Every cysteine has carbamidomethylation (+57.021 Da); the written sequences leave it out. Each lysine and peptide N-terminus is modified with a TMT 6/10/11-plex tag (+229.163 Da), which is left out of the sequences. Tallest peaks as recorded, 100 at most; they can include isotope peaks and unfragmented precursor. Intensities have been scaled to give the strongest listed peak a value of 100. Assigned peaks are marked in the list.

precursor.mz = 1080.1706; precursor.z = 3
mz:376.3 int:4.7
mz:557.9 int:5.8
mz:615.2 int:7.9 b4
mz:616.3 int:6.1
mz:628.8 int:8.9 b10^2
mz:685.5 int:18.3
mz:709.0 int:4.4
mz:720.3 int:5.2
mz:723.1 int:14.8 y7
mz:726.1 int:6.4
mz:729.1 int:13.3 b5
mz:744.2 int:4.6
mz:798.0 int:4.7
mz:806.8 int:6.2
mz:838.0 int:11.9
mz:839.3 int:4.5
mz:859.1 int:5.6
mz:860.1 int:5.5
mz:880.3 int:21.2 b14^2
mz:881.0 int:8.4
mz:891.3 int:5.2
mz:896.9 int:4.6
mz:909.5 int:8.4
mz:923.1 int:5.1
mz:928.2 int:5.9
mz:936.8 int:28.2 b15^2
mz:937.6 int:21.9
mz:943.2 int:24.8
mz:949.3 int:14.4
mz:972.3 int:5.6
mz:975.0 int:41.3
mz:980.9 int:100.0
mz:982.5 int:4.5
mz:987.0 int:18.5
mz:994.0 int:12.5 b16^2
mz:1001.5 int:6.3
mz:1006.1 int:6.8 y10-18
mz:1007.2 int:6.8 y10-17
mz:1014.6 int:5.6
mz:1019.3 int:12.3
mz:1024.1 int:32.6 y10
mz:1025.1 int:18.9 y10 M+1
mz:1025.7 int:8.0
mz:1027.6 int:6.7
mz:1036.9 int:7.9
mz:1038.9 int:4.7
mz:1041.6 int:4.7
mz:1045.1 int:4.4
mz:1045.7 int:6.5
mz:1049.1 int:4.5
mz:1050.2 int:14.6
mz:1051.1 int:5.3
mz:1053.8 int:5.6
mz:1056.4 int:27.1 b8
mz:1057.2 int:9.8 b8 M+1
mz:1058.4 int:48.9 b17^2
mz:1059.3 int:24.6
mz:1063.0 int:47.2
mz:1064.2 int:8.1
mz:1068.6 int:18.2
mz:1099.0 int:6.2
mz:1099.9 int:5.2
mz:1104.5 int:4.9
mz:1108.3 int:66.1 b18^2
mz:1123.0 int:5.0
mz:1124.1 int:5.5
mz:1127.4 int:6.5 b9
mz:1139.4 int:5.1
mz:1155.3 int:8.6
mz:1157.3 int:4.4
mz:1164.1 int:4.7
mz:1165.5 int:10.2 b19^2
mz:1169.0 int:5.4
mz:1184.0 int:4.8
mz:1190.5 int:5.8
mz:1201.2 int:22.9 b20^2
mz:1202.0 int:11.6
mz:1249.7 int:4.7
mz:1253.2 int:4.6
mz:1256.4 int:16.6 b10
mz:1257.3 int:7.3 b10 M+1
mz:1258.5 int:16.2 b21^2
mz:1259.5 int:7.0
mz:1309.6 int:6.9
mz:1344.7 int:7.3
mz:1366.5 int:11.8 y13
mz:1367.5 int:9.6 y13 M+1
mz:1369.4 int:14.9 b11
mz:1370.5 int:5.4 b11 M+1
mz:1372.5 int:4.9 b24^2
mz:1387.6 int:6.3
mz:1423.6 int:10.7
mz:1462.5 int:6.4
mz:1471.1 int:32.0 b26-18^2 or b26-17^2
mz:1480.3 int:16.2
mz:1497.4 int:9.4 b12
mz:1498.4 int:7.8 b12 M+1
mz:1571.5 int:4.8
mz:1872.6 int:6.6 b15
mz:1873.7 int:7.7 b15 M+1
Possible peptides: {"SLGQNPTEAELQDM[+15.9949]INEVDADGNGTIDF": 0.90}
Modifications: oxidation on M14
Share of listed intensity explained: 42%
Bond coverage: 16 of 27
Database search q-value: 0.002
Measured neutral mass: 3237.490 Da
Residues whose order the peaks leave open: S1-Q4, P6-E8, D13-M14, G22-G24, T25-F28

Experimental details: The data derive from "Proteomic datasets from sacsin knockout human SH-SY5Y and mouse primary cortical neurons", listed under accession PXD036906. The sample under study is from Mus musculus. Proteins were cut into peptides with trypsin. Which fragmentation method? CID. Fragment m/z values are accurate only to about 0.5.